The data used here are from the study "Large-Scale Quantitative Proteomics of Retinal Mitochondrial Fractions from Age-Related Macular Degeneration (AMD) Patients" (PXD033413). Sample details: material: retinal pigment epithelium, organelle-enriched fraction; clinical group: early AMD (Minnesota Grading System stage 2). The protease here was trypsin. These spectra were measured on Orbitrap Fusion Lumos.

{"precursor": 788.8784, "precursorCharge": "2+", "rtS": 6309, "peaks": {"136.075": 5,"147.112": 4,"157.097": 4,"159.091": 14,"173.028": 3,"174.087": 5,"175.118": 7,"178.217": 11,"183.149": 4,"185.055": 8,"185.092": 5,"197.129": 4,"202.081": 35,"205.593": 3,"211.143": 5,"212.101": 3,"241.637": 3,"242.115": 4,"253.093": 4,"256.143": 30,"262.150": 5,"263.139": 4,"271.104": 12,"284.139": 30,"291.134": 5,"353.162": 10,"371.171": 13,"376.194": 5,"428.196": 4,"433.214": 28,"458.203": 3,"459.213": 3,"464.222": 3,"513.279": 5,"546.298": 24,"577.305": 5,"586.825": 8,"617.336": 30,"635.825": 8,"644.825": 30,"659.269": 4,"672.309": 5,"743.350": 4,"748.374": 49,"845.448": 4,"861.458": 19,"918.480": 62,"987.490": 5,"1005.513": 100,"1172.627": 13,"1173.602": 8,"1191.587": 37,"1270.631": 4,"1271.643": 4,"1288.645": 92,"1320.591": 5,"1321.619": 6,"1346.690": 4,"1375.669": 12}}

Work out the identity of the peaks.
175.118 is y1; 262.150 is y2; 376.194 is y3; 433.214 is y4; 546.298 is y5; 617.336 is y6; 748.374 is y7; 861.458 is y8; 918.480 is y9; 1005.513 is y10; 1191.587 is y11; 1288.645 is y12; 644.825 is y12++; 1375.669 is y13; 202.081 is b2; 1270.631 is y12-H2O; 635.825 is y12-H2O++; 185.055 is b2-NH3; 271.104 is b3-H2O; 174.087 is a2; 157.097 is SP-CO internal; 185.092 is SP internal; 256.143 is PW-CO internal; 284.139 is PW internal; 353.162 is SPW-H2O internal; 371.171 is SPW internal; 458.203 is SSPW internal; 159.091 is imm W; 1271.643 is y12-H2O isotope

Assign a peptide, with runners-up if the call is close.
NSSPWSGLMALGNSR
Chance of being right: 0.99

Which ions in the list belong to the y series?
y1, y2, y3, y4, y5, y6, y7, y8, y9, y10, y11, y12 and y13.